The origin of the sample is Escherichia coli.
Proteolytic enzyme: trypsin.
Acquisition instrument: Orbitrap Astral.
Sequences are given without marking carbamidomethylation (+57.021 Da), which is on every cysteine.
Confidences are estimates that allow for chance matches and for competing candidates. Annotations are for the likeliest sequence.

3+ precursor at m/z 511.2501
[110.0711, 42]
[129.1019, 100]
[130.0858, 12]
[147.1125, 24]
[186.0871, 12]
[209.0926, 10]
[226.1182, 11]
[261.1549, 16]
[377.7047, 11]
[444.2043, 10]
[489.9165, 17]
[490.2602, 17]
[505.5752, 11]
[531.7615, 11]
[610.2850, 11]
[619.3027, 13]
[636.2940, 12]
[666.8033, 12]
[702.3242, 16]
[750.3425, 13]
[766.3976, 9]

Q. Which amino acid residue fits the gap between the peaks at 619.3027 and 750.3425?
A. Gap of 131.0398 observed, consistent with residue mass 131.0405 for methionine (M).

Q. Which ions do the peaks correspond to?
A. imm. H 110.0711 | y(1)-H2O 129.1019 | y(1)-NH3 130.0858 | y(1) 147.1125 | internal-AN 186.0871 | y(2) 261.1549 | y(7)++ 444.2043 | prec-CH4SO+++ 489.9165 | y(4) 490.2602 | prec-NH3+++ 505.5752 | y(5) 619.3027 | b(11)++ 636.2940 | y(11)++ 666.8033 | y(12)++ 702.3242 | y(6) 750.3425

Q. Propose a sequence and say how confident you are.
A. {"KANM[Oxidation]LAHMETQNK": "near certain"}

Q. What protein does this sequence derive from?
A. Periplasmic chaperone Spy (spy, Q8XDZ4), residues 113 to 125.